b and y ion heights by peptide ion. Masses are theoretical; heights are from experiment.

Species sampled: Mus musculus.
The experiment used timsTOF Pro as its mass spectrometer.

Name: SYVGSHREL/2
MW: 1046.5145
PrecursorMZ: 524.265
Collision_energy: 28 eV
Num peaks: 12
350.171 7 b(3)
407.193 4 b(4)
417.246 6 y(3)
494.225 2 b(5)
554.305 17 y(4)
631.283 2 b(6)
641.337 14 y(5)
698.358 100 y(6)
787.385 4 b(7)
797.426 54 y(7)
916.427 2 b(8)
960.490 3 y(8)

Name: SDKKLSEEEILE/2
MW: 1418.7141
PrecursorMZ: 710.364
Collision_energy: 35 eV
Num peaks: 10
374.229 58 y(3)
459.256 46 b(4)
572.340 37 b(5)
659.372 53 b(6)
788.415 35 b(7)
848.388 31 y(7)
917.457 100 b(8)
961.472 34 y(8)
1046.500 45 b(9)
1089.567 49 y(9)

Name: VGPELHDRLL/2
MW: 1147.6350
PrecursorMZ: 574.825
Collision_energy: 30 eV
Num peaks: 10
401.287 38 y(3)
496.277 76 b(5)
516.314 25 y(4)
633.336 70 b(6)
653.373 100 y(5)
748.362 10 b(7)
766.457 49 y(6)
895.500 51 y(7)
992.552 36 y(8)
1049.574 49 y(9)

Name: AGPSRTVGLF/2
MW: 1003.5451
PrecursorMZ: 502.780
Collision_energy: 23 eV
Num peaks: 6
669.368 29 b(7)
726.389 57 b(8)
779.441 29 y(7)
839.473 100 b(9)
876.494 91 y(8)
933.515 48 y(9)

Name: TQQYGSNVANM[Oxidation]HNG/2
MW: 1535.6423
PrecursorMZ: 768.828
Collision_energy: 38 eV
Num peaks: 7
327.141 80 y(3)
358.172 83 b(3)
521.235 54 b(4)
588.219 71 y(5)
665.289 100 b(6)
878.400 72 b(8)
1016.421 15 y(10)

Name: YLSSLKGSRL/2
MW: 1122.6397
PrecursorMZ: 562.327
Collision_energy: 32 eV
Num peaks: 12
364.187 7 b(3)
375.235 5 y(3)
432.257 34 y(4)
451.219 7 b(4)
560.352 35 y(5)
564.303 4 b(5)
673.436 22 y(6)
692.398 8 b(6)
749.419 6 b(7)
760.468 48 y(7)
847.500 100 y(8)
960.584 9 y(9)

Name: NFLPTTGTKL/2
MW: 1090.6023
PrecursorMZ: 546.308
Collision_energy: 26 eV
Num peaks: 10
361.245 8 y(3)
375.203 31 b(3)
418.266 7 y(4)
472.255 15 b(4)
519.314 17 y(5)
620.361 5 y(6)
717.414 100 y(7)
830.498 39 y(8)
832.420 14 b(8)
977.567 3 y(9)

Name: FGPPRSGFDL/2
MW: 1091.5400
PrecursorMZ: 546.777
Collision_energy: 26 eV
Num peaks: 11
394.197 46 y(3)
538.251 55 y(5)
555.304 59 b(5)
642.336 11 b(6)
694.352 34 y(6)
699.357 43 b(7)
791.405 100 y(7)
846.426 23 b(8)
888.457 7 y(8)
945.479 83 y(9)
961.453 46 b(9)

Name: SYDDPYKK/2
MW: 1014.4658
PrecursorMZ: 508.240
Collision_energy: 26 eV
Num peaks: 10
366.130 19 b(3)
438.271 44 y(3)
481.157 25 b(4)
535.324 56 y(4)
578.209 26 b(5)
650.351 23 y(5)
741.273 16 b(6)
765.378 100 y(6)
869.368 3 b(7)
928.441 17 y(7)

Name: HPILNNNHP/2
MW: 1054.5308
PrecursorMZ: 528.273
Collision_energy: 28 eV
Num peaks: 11
348.203 18 b(3)
461.287 38 b(4)
481.215 45 y(4)
575.330 22 b(5)
595.258 18 y(5)
689.373 100 b(6)
708.342 87 y(6)
803.416 75 b(7)
821.426 68 y(7)
918.479 79 y(8)
940.475 8 b(8)

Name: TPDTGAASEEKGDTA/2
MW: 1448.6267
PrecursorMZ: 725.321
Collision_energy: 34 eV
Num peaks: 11
314.135 48 b(3)
363.151 38 y(4)
415.182 40 b(4)
543.241 53 b(6)
614.278 100 b(7)
830.353 13 b(9)
836.363 51 y(8)
907.400 58 y(9)
959.395 48 b(10)
978.437 21 y(10)
1035.459 59 y(11)